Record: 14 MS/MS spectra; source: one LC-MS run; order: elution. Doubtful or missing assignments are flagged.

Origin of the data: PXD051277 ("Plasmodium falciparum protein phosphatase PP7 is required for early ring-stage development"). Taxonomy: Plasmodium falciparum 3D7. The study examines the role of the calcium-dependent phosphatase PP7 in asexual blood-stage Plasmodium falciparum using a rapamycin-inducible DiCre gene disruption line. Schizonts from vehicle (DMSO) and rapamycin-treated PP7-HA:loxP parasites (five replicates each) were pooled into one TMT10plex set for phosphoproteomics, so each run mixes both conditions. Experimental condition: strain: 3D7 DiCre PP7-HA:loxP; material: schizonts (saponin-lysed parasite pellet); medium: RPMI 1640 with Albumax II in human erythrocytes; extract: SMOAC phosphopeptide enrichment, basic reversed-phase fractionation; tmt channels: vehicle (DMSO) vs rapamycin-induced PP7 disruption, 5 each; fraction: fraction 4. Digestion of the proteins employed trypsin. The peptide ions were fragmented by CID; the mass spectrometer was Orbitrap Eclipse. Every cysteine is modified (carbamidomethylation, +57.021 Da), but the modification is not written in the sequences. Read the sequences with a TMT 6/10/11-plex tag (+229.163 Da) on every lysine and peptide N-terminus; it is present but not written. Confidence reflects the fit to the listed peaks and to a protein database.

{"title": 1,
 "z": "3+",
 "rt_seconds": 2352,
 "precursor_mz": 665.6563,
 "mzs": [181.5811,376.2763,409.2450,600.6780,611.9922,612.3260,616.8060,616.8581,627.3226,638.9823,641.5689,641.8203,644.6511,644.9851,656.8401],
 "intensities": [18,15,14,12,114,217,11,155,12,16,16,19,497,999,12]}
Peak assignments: no assignments
Shortlist: no confident match
Observed mass: 1993.947 Da

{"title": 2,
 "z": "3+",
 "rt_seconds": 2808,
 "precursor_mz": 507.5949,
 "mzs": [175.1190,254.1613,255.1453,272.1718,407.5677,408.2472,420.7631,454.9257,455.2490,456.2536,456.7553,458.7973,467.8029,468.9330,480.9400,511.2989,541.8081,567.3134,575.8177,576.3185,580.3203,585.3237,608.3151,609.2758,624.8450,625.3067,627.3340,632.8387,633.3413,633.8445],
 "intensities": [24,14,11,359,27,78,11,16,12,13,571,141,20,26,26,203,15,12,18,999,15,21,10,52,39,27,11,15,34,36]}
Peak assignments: no assignments
Shortlist: no confident match
Observed mass: 1519.763 Da

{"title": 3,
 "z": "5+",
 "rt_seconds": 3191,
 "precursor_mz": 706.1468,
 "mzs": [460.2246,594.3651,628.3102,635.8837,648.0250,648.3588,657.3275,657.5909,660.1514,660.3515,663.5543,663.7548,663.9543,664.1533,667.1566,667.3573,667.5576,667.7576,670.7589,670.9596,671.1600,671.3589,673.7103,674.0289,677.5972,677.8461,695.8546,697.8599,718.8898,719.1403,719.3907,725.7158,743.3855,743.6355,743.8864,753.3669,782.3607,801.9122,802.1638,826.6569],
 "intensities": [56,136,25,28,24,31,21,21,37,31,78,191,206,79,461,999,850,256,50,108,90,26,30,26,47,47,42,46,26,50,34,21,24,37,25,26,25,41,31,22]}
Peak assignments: no assignments
Shortlist: unassigned
Observed mass: 3525.698 Da

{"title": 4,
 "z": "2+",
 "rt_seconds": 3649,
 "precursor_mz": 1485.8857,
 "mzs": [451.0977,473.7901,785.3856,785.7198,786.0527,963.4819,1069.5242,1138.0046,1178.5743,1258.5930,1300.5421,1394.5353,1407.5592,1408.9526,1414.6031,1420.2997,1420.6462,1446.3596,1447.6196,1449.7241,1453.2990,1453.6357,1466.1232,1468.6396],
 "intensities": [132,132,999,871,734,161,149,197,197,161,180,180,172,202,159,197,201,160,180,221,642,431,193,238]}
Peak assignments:
b6 1258.5930
Shortlist:
#1 AMQCKT(+79.97)TTKPPLKIK - outside chance, 25%
#2 AMQCKTTT(+79.97)KPPLKIK - outside chance, 20%
#3 AMQCKTT(+79.97)TKPPLKIK - outside chance, 15%
The doubt is over which residue is modified.
Observed mass: 2969.757 Da

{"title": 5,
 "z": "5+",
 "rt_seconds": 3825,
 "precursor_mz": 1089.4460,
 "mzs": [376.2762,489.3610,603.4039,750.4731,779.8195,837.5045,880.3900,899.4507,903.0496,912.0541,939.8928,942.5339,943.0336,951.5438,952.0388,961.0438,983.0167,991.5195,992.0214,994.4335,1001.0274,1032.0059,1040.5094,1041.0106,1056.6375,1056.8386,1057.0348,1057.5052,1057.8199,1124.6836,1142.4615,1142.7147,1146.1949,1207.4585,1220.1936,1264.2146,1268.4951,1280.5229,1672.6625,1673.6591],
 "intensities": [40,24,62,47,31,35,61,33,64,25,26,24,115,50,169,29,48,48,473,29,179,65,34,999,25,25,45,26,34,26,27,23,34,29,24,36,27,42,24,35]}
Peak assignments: no assignments
Shortlist: not identified
Observed mass: 5442.194 Da

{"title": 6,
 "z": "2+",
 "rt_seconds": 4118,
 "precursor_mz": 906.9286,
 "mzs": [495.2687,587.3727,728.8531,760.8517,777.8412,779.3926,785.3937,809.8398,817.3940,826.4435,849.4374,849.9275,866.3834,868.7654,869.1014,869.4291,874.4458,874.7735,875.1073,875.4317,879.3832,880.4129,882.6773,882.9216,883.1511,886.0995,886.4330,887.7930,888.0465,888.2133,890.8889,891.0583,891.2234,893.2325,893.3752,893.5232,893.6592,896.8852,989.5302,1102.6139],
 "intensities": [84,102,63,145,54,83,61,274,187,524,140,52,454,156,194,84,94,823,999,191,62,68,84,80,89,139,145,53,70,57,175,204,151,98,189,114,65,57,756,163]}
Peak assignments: no assignments
Shortlist: unidentified
Observed mass: 1811.843 Da

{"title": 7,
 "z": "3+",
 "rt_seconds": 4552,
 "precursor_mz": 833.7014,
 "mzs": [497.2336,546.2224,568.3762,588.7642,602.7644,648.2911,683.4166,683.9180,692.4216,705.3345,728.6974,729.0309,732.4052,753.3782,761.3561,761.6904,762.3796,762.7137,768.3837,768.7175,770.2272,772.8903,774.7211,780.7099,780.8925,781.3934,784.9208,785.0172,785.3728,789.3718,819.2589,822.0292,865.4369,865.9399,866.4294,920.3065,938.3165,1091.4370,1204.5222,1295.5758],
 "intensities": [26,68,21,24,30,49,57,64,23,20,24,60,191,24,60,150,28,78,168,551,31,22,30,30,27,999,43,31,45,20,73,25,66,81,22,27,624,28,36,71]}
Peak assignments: no assignments
Shortlist: unidentified
Observed mass: 2498.082 Da

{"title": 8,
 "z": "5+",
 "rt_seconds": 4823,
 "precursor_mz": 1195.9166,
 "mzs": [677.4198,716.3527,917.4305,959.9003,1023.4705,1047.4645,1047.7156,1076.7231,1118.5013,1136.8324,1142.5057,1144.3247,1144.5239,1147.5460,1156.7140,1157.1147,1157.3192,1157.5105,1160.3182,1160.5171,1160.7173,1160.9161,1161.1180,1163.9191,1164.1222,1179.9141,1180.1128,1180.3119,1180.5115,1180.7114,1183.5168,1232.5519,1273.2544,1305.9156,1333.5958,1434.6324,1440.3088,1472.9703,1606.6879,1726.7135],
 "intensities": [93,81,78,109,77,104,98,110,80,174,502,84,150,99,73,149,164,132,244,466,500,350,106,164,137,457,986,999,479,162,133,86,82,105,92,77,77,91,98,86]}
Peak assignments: no assignments
Shortlist: no reliable match
Observed mass: 5974.547 Da

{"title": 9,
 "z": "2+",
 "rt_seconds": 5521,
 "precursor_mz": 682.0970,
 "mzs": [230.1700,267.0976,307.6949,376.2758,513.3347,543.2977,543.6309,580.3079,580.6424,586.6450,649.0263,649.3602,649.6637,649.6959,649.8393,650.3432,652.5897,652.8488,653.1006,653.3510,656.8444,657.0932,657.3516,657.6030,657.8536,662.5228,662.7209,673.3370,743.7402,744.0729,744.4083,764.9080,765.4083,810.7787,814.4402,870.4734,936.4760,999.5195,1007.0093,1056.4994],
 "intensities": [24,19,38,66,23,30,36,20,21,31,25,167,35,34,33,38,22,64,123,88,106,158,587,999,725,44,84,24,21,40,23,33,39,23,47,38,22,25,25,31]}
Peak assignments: no assignments
Shortlist: no reliable match
Observed mass: 1362.179 Da

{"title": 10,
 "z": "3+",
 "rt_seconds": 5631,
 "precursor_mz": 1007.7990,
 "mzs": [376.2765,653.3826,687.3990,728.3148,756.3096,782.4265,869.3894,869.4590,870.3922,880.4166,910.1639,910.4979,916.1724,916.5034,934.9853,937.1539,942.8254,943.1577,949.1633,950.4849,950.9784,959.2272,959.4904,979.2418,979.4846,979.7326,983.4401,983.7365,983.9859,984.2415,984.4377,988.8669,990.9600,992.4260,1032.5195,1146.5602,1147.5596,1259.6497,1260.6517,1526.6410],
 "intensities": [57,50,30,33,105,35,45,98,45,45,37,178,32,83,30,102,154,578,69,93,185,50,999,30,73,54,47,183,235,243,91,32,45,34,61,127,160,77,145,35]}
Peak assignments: no assignments
Shortlist: no confident match
Observed mass: 3020.375 Da

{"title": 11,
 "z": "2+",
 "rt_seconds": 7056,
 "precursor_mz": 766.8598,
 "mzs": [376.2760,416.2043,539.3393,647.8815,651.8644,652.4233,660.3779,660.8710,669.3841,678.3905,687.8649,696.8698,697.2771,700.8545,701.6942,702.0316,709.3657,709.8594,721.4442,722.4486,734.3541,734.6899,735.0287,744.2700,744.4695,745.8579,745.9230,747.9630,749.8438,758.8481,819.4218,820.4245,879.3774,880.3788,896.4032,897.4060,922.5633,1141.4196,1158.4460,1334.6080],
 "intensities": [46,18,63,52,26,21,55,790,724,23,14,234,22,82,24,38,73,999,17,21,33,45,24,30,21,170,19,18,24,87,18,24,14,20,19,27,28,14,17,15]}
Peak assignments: no assignments
Shortlist: not identified
Observed mass: 1531.705 Da

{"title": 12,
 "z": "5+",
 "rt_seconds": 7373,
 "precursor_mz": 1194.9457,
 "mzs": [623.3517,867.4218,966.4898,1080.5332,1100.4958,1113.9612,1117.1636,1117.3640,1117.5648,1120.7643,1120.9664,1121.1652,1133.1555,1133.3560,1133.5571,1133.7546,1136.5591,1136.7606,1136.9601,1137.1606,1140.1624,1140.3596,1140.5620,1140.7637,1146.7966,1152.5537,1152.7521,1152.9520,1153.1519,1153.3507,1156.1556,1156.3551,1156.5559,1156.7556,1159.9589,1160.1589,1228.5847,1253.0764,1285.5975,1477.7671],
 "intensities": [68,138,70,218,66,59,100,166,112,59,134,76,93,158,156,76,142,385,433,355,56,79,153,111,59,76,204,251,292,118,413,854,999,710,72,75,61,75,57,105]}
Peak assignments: no assignments
Shortlist: unassigned
Observed mass: 5969.692 Da

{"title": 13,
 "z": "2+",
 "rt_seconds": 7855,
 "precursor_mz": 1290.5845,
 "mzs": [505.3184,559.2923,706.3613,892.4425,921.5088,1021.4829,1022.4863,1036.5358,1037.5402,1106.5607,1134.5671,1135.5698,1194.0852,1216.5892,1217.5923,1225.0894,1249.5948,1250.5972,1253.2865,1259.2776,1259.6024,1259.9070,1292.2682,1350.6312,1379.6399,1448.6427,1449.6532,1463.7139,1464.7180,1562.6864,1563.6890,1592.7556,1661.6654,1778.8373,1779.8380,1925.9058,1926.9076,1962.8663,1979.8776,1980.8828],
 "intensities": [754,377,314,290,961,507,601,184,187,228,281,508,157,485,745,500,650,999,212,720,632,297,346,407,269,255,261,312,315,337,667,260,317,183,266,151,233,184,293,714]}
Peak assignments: no assignments
Shortlist: not identified
Observed mass: 2579.154 Da

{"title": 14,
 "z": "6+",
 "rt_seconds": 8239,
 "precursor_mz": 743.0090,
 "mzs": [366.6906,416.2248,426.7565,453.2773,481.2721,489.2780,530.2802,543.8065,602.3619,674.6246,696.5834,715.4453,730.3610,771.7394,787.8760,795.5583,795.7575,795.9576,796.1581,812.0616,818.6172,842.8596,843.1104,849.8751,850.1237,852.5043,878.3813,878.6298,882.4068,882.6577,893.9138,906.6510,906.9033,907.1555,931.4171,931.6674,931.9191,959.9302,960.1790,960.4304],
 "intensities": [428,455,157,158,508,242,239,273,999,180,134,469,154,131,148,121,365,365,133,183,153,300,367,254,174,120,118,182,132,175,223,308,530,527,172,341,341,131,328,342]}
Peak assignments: no assignments
Shortlist: unidentified
Observed mass: 4452.010 Da